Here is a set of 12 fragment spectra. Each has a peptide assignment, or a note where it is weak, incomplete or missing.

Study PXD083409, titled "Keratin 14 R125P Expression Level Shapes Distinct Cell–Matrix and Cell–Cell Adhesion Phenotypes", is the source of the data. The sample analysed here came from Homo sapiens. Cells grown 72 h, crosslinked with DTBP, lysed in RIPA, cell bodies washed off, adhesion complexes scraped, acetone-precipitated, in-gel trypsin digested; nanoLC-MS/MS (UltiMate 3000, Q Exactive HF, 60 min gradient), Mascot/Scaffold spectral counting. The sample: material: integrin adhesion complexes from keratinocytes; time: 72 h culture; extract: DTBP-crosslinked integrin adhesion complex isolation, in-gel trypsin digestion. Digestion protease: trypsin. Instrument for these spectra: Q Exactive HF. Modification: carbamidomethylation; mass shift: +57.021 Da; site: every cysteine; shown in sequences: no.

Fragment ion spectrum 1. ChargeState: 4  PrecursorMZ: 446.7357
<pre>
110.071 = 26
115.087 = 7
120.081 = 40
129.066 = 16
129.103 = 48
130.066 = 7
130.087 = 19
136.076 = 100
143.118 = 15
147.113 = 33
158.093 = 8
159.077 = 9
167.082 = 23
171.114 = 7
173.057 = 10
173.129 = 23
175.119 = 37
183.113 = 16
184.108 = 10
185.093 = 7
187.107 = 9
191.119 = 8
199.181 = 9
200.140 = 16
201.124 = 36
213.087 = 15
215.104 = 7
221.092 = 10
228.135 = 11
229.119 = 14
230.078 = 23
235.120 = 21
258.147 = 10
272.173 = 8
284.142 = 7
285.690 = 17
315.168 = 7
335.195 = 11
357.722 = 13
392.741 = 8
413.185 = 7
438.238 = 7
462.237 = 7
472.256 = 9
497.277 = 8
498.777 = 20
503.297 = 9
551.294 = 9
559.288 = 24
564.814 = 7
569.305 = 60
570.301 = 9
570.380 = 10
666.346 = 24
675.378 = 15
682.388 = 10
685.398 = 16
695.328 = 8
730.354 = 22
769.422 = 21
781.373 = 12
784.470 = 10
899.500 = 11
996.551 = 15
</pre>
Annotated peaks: 129.103 -> y1-H2O; 130.087 -> y1-NH3; 147.113 -> y1; 285.690 -> y5++; 392.741 -> y7++; 498.777 -> y9++; 570.380 -> y5; 685.398 -> y6; 784.470 -> y7; 899.500 -> y8; 996.551 -> y9
Best candidate: IEGEMQVPDVDIRGPK selected as M+1
Confidence: high
Bonds covered: 6 of 15
Protein: Neuroblast differentiation-associated protein AHNAK (AHNAK, Q09666)
Species: Homo sapiens
Order taken from the database: I1-V7, I12-P15

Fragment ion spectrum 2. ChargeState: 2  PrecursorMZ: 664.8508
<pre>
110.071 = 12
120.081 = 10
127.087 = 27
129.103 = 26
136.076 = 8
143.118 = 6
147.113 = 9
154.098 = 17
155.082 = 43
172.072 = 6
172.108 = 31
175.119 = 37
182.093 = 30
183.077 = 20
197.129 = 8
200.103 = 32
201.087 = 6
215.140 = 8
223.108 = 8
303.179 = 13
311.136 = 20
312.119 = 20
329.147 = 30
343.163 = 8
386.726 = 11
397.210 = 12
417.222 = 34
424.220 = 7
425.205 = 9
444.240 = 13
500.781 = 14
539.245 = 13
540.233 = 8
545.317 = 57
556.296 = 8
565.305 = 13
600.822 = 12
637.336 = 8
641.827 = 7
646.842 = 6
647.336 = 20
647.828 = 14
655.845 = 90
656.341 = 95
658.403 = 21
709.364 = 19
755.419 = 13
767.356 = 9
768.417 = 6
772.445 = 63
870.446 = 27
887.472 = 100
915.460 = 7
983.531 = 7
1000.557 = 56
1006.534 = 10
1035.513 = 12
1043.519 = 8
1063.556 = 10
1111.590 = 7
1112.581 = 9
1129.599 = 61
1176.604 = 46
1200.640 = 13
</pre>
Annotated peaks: 172.108 -> a2; 175.119 -> y1; 182.093 -> b2-H2O; 183.077 -> b2-NH3; 200.103 -> b2; 201.087 -> internal-AE; 303.179 -> y2; 311.136 -> b3-H2O; 312.119 -> b3-NH3; 329.147 -> b3; 343.163 -> internal-IDN; 386.726 -> y6++; 417.222 -> y3; 424.220 -> b4-H2O; 425.205 -> b4-NH3; 444.240 -> y7++; 500.781 -> y8++; 539.245 -> b5-H2O; 540.233 -> b5-NH3; 545.317 -> y4; 556.296 -> y9-H2O++; 565.305 -> y9++; 600.822 -> y10++; 655.845 -> precursor-H2O++; 656.341 -> precursor-NH3++; 658.403 -> y5; 755.419 -> y6-NH3; 767.356 -> b7-NH3; 772.445 -> y6; 870.446 -> y7-NH3; 887.472 -> y7; 983.531 -> y8-NH3; 1000.557 -> y8; 1111.590 -> y9-H2O; 1112.581 -> y9-NH3; 1129.599 -> y9; 1200.640 -> y10
Best candidate: QAEIDNIKNQR
Confidence: very high
Bonds covered: 10 of 10
Protein: Keratin, type II cytoskeletal 7 (KRT7, P08729)
Species: Homo sapiens
Peptide ends: one end was not made by the enzyme
Order taken from the database: none

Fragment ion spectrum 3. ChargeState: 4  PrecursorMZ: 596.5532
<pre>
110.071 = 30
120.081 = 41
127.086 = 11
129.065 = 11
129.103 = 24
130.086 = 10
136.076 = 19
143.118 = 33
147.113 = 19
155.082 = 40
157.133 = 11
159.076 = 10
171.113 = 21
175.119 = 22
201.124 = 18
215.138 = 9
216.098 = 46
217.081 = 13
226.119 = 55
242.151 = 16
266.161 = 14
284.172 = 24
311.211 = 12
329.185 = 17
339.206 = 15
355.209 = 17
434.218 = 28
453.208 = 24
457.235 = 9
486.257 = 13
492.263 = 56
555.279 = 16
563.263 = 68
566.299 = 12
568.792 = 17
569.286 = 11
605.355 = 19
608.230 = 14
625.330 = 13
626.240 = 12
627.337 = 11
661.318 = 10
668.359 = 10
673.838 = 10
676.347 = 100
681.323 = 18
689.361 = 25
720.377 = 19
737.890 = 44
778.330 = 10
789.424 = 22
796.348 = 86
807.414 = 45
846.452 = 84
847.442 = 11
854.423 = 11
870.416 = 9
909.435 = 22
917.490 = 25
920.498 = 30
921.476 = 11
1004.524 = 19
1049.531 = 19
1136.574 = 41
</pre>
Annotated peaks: 110.071 -> immonium H; 127.086 -> internal-PG-CO; 129.065 -> internal-GA; 129.103 -> y1-H2O; 130.086 -> y1-NH3; 143.118 -> a2; 147.113 -> y1; 155.082 -> internal-PG; 171.113 -> b2; 201.124 -> internal-LS; 217.081 -> internal-SE; 226.119 -> internal-PGA; 242.151 -> internal-GAL; 266.161 -> y2-H2O; 284.172 -> y2; 329.185 -> internal-GALS; 339.206 -> internal-LPGA; 355.209 -> y3; 453.208 -> b4; 492.263 -> y4; 555.279 -> internal-PGALSE; 566.299 -> b5; 568.792 -> y10++; 605.355 -> y5; 625.330 -> y11++; 681.323 -> b6; 689.361 -> y13++; 720.377 -> y6; 737.890 -> y14++; 778.330 -> b7-H2O; 796.348 -> b7; 807.414 -> y7; 909.435 -> b8; 920.498 -> y8; 1049.531 -> y9; 1136.574 -> y10
Best candidate: AVEH[+15.9949]LDDLPGALSELSDLHAHK
Confidence: moderate

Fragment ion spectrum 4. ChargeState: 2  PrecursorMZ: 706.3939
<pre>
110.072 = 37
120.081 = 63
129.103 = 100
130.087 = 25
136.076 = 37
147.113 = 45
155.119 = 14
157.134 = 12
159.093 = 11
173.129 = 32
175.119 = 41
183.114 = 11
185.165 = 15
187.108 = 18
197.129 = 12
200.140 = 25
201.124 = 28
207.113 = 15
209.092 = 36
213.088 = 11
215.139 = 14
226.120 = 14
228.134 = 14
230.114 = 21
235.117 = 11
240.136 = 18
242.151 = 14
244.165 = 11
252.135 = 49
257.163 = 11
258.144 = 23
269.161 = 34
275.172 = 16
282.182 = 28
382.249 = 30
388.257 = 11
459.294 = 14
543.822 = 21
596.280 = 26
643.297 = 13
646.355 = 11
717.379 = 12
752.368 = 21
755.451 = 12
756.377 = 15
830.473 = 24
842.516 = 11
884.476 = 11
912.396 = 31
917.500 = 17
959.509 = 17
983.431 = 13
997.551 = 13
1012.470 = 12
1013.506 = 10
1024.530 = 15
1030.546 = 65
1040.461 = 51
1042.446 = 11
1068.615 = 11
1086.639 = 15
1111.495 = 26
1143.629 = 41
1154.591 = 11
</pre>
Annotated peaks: 129.103 -> y1-H2O; 130.087 -> y1-NH3; 147.113 -> y1; 252.135 -> b2-NH3; 257.163 -> y2-H2O; 258.144 -> y2-NH3; 269.161 -> b2; 275.172 -> y2; 382.249 -> b3; 388.257 -> y3; 459.294 -> y4; 717.379 -> y6; 959.509 -> y8; 1024.530 -> b9; 1030.546 -> y9; 1143.629 -> y10
Best candidate: [+26.0157]-NKLAELEEALQK
Confidence: high
Bonds covered: 8 of 11
Protein: Keratin, type II cytoskeletal 5 (KRT5, P13647)
Species: Homo sapiens
Order taken from the database: N1-K2, E5-L6

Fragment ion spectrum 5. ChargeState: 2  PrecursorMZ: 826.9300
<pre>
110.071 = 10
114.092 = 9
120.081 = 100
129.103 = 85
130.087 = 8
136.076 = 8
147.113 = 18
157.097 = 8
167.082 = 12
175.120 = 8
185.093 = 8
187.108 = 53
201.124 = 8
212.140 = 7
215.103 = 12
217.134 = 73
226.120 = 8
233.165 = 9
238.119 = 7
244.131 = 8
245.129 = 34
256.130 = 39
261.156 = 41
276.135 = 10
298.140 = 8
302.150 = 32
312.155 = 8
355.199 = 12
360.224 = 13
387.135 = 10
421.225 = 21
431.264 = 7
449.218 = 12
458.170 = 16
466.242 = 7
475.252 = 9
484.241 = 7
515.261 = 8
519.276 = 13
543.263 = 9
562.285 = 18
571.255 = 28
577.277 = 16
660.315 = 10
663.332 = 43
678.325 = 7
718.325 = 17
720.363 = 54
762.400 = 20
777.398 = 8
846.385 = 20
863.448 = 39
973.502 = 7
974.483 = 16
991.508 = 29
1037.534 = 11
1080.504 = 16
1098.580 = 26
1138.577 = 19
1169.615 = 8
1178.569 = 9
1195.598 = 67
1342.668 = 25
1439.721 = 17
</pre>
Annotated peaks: none
Best candidate: not identified

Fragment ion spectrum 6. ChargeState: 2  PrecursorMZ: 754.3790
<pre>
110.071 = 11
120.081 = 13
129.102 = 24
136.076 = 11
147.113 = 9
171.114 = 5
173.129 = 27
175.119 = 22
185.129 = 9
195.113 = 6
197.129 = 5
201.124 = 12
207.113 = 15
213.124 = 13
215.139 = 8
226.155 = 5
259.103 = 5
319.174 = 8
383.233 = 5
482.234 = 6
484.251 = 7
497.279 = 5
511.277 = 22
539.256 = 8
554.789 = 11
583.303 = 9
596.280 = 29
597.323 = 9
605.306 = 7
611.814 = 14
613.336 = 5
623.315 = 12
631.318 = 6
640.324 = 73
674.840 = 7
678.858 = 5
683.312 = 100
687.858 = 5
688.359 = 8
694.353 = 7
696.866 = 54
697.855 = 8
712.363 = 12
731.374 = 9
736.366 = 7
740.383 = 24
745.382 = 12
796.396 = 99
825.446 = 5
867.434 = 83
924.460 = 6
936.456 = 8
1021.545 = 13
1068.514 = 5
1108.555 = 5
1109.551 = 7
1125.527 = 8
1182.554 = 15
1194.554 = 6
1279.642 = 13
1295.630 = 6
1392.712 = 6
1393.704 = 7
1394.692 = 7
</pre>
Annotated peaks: 120.081 -> immonium F; 175.119 -> y1; 631.318 -> y10-H2O++; 640.324 -> y10++; 687.858 -> y11-H2O++; 688.359 -> y11-H2O++ 13C; 696.866 -> y11++; 736.366 -> y5; 1068.514 -> y8; 1182.554 -> y9; 1279.642 -> y10; 1392.712 -> y11; 1393.704 -> y11 13C
Best candidate: NLPNGM[+15.9949]KEERFR selected as M+1
Confidence: high
Bonds covered: 6 of 11
Protein: Probable RNA-binding protein 19 (RBM19, Q9Y4C8)
Species: Homo sapiens
Order taken from the database: G5-K7, E8-F11

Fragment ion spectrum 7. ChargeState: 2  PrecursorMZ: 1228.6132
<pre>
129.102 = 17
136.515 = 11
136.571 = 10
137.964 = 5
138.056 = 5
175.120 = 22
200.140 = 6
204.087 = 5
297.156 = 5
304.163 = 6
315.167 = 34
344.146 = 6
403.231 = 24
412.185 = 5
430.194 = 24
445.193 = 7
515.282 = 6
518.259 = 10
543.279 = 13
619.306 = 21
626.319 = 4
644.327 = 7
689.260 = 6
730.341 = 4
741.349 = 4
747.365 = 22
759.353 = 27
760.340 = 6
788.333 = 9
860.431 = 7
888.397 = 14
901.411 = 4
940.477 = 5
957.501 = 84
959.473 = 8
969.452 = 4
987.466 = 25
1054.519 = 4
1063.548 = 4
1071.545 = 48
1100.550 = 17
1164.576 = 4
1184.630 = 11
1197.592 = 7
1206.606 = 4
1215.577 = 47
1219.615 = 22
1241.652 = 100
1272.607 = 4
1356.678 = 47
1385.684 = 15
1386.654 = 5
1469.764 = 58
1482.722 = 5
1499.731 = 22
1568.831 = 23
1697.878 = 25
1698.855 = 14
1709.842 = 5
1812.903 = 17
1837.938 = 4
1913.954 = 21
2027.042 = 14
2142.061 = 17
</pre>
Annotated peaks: 175.120 -> y1; 200.140 -> b2; 297.156 -> b3-H2O; 304.163 -> y2; 315.167 -> b3; 344.146 -> internal-N[+0.9840]DI; 403.231 -> y3; 412.185 -> b4-H2O; 430.194 -> b4; 445.193 -> internal-N[+0.9840]DIT; 515.282 -> a5; 518.259 -> y4; 543.279 -> b5; 619.306 -> y5; 626.319 -> b6-H2O; 644.327 -> b6; 730.341 -> y6-NH3; 741.349 -> b7-H2O; 747.365 -> y6; 759.353 -> b7; 888.397 -> b8; 940.477 -> y8-NH3; 957.501 -> y8; 959.473 -> a9; 969.452 -> b9-H2O; 987.466 -> b9; 1054.519 -> y9-NH3; 1071.545 -> y9; 1100.550 -> b10; 1164.576 -> y21++; 1184.630 -> y10; 1215.577 -> b11; 1219.615 -> precursor-H2O++; 1241.652 -> y11; 1272.607 -> b12; 1356.678 -> y12; 1385.684 -> b13; 1469.764 -> y13; 1499.731 -> b14; 1568.831 -> y14; 1697.878 -> y15; 1812.903 -> y16; 1837.938 -> b17; 1913.954 -> y17; 2027.042 -> y18; 2142.061 -> y19
Best candidate: KAN[+0.9840]DITDEVLDGLNPIQTDVER
Confidence: very high
Bonds covered: 20 of 21
Protein: Laminin subunit alpha-3 (LAMA3, Q16787)
Species: Homo sapiens
Order taken from the database: P15-I16

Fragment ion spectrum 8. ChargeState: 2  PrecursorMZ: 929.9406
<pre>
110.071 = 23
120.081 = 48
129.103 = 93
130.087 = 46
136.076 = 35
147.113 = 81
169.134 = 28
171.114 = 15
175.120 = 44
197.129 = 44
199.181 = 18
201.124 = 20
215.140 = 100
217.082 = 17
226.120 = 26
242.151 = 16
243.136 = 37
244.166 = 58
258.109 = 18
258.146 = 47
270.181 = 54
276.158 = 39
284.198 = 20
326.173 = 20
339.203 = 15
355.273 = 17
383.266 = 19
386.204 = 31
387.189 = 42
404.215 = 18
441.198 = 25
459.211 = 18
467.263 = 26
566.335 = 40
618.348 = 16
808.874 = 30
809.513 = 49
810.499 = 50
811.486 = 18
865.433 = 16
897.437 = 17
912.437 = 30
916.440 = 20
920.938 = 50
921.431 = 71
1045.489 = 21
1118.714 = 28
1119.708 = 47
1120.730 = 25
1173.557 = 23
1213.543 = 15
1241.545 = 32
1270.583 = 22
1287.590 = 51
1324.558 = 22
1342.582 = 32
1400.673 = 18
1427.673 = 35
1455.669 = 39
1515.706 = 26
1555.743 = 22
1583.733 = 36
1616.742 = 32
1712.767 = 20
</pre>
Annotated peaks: 120.081 -> immonium F; 129.103 -> y1-H2O; 130.087 -> y1-NH3; 147.113 -> y1; 215.140 -> a2; 217.082 -> internal-TD; 242.151 -> internal-LQ; 243.136 -> b2; 258.109 -> internal-QE; 258.146 -> y2-H2O; 276.158 -> y2; 326.173 -> b3-H2O; 386.204 -> y3-H2O; 387.189 -> y3-NH3; 404.215 -> y3; 441.198 -> b4-H2O; 459.211 -> b4; 618.348 -> y5; 808.874 -> y13++; 865.433 -> y14++; 916.440 -> y7; 920.938 -> precursor-H2O++; 921.431 -> precursor-NH3++; 1045.489 -> y8; 1173.557 -> y9; 1213.543 -> a10; 1241.545 -> b10; 1270.583 -> y10-NH3; 1287.590 -> y10; 1324.558 -> b11-H2O; 1342.582 -> b11; 1400.673 -> y11; 1427.673 -> a12; 1455.669 -> b12; 1515.706 -> y12; 1555.743 -> a13; 1583.733 -> b13; 1616.742 -> y13; 1712.767 -> b14
Best candidate: ELTDLNQEFETLQEK, carrying a sodium ion in place of a proton (+21.982 Da) at an undetermined site
Confidence: high
Protein: Laminin subunit alpha-3 (LAMA3, Q16787)
Species: Homo sapiens

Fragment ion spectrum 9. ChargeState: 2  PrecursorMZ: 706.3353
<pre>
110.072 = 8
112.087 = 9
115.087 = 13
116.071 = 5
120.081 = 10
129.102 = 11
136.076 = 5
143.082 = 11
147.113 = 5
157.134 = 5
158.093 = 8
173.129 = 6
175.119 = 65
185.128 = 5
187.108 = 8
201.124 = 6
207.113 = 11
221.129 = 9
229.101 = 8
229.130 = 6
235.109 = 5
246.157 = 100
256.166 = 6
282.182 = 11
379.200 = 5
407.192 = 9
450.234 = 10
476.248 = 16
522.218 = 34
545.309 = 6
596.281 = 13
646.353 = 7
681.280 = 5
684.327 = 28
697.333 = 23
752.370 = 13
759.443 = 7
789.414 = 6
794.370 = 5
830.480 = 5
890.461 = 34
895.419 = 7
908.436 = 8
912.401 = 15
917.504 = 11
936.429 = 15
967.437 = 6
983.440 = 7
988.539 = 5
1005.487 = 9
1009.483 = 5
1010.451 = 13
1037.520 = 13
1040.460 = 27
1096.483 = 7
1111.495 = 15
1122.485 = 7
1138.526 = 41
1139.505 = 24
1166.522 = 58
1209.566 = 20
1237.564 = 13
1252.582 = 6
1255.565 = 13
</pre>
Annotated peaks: 112.087 -> immonium R-NH3; 115.087 -> a2; 143.082 -> b2; 157.134 -> internal-AL-CO; 158.093 -> y1-NH3; 175.119 -> y1; 185.128 -> internal-AL; 229.130 -> y2-NH3; 246.157 -> y2; 256.166 -> b3; 407.192 -> b4; 476.248 -> y4; 522.218 -> b5; 697.333 -> precursor-H2O++; 789.414 -> y7; 890.461 -> y8; 908.436 -> a9; 936.429 -> b9; 1005.487 -> y9; 1138.526 -> a11; 1166.522 -> b11; 1209.566 -> a12; 1237.564 -> b12
Best candidate: AALEDTLAETEAR plus a sodium ion in place of a proton (+21.982 Da), site not determined
Confidence: high
Protein: Keratin, type I cytoskeletal 19 (KRT19, P08727)
Species: Homo sapiens

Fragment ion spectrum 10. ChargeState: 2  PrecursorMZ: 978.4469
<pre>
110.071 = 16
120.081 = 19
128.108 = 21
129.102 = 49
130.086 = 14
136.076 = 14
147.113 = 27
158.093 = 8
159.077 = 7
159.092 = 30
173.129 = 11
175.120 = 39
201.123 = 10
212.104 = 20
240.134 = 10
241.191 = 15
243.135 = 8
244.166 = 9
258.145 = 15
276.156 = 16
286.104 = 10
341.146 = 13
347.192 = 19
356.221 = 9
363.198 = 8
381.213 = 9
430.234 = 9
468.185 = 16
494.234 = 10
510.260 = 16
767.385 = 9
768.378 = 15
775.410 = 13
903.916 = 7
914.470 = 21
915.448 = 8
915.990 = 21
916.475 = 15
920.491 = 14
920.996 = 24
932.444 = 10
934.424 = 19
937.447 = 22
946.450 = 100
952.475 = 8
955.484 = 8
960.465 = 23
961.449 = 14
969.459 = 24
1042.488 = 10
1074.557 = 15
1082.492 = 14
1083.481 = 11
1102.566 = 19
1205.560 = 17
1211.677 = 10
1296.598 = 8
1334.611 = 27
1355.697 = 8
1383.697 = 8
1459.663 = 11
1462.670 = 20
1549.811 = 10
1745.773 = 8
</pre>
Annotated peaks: 128.108 -> a1; 129.102 -> y1-H2O; 130.086 -> y1-NH3; 136.076 -> immonium Y; 147.113 -> y1; 241.191 -> a2; 258.145 -> y2-H2O; 276.156 -> y2; 347.192 -> y3; 430.234 -> y4-CH4SO; 494.234 -> y4; 946.450 -> precursor-CH4SO++; 969.459 -> precursor-H2O++; 1042.488 -> b8; 1205.560 -> b9; 1334.611 -> b10; 1462.670 -> b11; 1745.773 -> b14-CH4SO
Best candidate: [+42.0106]-ILNEMRDQYEQM[+15.9949]AEK
Confidence: moderate

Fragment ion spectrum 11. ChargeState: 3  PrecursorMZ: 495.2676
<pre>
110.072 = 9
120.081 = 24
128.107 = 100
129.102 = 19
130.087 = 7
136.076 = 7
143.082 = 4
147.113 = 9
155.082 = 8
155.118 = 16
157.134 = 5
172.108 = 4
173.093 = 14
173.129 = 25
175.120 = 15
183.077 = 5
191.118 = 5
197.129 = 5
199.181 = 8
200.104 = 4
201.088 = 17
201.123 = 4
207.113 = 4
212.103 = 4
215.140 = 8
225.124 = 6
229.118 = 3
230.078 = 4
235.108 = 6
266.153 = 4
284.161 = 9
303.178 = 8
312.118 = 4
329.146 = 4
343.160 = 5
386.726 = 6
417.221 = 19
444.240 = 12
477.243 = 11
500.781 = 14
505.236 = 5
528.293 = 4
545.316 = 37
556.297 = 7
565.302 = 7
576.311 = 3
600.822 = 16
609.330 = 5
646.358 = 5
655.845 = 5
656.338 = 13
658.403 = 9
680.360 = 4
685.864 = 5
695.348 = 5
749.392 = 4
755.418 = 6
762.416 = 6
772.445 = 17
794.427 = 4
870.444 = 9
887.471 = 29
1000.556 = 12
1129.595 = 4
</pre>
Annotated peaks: 128.107 -> a1; 172.108 -> internal-QA-CO; 173.093 -> internal-AE-CO; 175.120 -> y1; 183.077 -> internal-AE-H2O; 200.104 -> internal-QA; 201.088 -> internal-AE; 201.123 -> internal-ID-CO; 229.118 -> internal-ID; 230.078 -> internal-DN; 266.153 -> b2-H2O; 284.161 -> b2; 303.178 -> y2; 329.146 -> internal-QAE; 343.160 -> internal-IDN; 386.726 -> y6++; 417.221 -> y3; 444.240 -> y7++; 500.781 -> y8++; 528.293 -> y4-NH3; 545.316 -> y4; 556.297 -> y9-H2O++; 565.302 -> y9++; 600.822 -> y10++; 655.845 -> y11-H2O++; 656.338 -> y11-NH3++; 658.403 -> y5; 755.418 -> y6-NH3; 772.445 -> y6; 870.444 -> y7-NH3; 887.471 -> y7; 1000.556 -> y8; 1129.595 -> y9
Best candidate: [+42.0106]-LQAEIDNIKNQR
Confidence: moderate

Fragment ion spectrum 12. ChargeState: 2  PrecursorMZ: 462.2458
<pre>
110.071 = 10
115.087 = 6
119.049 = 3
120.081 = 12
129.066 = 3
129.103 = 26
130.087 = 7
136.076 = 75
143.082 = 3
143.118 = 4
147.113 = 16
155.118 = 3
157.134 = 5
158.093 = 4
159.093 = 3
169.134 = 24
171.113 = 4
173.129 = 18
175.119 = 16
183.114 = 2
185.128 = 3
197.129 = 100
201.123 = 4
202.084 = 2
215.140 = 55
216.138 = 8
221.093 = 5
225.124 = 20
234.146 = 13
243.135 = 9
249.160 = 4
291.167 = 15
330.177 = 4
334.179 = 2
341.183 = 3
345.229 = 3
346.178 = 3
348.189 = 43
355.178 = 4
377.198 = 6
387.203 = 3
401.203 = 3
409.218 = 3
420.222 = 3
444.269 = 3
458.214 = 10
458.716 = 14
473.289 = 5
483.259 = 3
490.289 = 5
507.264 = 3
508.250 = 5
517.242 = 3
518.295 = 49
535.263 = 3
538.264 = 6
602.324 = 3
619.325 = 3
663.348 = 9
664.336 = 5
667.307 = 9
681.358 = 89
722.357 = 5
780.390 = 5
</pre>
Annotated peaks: 129.103 -> y1-H2O; 130.087 -> y1-NH3; 136.076 -> immonium Y; 143.118 -> internal-GL-CO; 147.113 -> y1; 171.113 -> internal-GL; 202.084 -> internal-GGS; 215.140 -> a2; 216.138 -> y2-H2O; 221.093 -> internal-YG; 225.124 -> b2-H2O; 234.146 -> y2; 243.135 -> b2; 291.167 -> y3; 330.177 -> y4-H2O; 334.179 -> internal-LYG; 341.183 -> y7++; 348.189 -> y4; 518.295 -> y6; 663.348 -> y7-H2O; 664.336 -> y7-NH3; 681.358 -> y7
Best candidate: [+42.0106]-SLYGLGGSK
Confidence: high
Bonds covered: 6 of 8
Order taken from the database: S1-L2, G4-L5